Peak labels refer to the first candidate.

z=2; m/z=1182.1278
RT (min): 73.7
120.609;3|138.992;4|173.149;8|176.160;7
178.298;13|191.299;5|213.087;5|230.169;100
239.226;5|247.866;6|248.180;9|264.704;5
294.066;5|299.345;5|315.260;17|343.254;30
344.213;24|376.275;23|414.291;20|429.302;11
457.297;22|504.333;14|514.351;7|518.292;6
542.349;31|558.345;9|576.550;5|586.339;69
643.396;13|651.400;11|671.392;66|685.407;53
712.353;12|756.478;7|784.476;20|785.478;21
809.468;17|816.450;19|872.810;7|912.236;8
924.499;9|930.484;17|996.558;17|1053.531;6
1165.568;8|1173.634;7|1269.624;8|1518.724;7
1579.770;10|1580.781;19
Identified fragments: 230.169 intact tag; 315.260 a1; 343.254 b1; 376.275 y1; 414.291 b2; 504.333 y2; 514.351 a3; 542.349 b3; 643.396 a4; 651.400 y3; 671.392 b4; 756.478 a5; 784.476 b5; 809.468 y5; 924.499 y6; 996.558 b7; 1053.531 y7; 1579.770 y12; 1580.781 y12 13C
Sequence: [+229.1629]-LAQELPDVTNEDSAFQK[+229.1629]
Confidence: confident
PTMs: a TMT 6/10/11-plex tag on the N-terminus and a TMT 6/10/11-plex tag on K17
Monoisotopic mass: 2362.2422 Da
Matched intensity: 53%
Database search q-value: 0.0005
Protein: Regulator of microtubule dynamics protein 3 (Rmdn3, Q3UJU9)
Protein positions: 444-460
Species: Mus musculus
Order not shown by the fragments: P6-D7, V8-N10, S13-A14

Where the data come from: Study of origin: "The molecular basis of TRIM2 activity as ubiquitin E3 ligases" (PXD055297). Organisms in this study: Homo sapiens and Mus musculus. Recorded for this sample: method: TMT isobaric labelling, high pH reversed-phase fractionation, nanoLC-MS/MS DDA; fraction: fraction 10. The digesting enzyme was trypsin. Acquired with HCD fragmentation.